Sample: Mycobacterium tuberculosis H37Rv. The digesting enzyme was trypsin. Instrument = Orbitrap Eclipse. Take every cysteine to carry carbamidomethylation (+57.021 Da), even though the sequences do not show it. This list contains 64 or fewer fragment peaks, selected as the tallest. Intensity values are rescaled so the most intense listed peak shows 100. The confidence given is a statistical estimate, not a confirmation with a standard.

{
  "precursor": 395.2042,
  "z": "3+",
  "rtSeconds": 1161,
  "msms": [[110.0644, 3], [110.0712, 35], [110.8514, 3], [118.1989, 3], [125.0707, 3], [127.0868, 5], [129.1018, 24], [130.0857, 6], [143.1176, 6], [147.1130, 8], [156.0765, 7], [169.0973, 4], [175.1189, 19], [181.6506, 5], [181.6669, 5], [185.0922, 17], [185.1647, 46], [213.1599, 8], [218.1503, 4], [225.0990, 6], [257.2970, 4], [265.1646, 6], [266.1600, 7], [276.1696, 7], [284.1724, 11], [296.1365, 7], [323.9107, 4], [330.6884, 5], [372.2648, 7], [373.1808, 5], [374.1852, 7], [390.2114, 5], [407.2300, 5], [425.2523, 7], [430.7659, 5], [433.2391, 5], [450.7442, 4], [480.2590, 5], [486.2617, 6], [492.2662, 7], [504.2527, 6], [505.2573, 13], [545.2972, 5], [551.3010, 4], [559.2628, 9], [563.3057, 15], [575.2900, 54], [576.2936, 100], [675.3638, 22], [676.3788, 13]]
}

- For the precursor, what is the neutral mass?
  Using (m/z − 1.00728) × 3, the mass is 1182.591 Da.

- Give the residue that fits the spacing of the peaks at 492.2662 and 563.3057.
  Gap of 71.0395 observed, consistent with residue mass 71.0371 for alanine (A).

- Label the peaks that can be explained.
  y1 147.1130
y2 284.1724
y4 492.2662
y5 563.3057
y7 2+ 407.2300
y8 2+ 450.7442
y9 2+ 486.2617
y1-H2O 129.1018
y1-NH3 130.0857
y2-H2O 266.1600
b8-H2O 2+ 373.1808
a2 185.0922
internal ASH 296.1365
H immonium 110.0712

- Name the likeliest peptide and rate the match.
  DPASHLAAHHK, confident, 99%

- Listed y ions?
  y1, y2, y4, y5, y7, y8 and y9.

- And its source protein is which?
  N-acetylglucosaminyl-diphospho-decaprenol L-rhamnosyltransferase (wbbL, P9WMY3), residues 244 to 254.

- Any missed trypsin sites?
  No.